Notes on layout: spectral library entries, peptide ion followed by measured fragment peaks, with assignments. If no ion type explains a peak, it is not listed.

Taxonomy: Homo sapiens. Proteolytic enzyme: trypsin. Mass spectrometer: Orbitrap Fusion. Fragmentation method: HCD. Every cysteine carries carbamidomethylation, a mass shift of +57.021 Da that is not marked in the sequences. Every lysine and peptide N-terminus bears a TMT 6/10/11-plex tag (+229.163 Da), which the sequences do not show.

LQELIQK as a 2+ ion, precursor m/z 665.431
230.170 999 tag ion
315.259 267 a1
343.254 552 b1
376.275 635 y1
471.311 247 b2
504.335 471 y2
572.359 92 a3
600.355 491 b3
617.417 366 y3
656.420 88 precursor-H2O++
656.917 212 precursor-NH3++
713.440 474 b4
730.504 328 y4
826.524 369 b5
859.546 340 y5
954.580 267 b6
970.577 150 y6-NH3
987.602 501 y6
Assignment confidence: 99%

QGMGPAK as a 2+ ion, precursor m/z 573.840
230.170 999 tag ion
330.234 134 a1
358.229 271 b1
376.275 243 y1
415.250 163 b2
544.367 230 y3
546.289 188 b3
565.331 469 precursor-NH3++
601.389 370 y4
603.310 181 b4
789.454 466 y6
Assignment confidence: 99%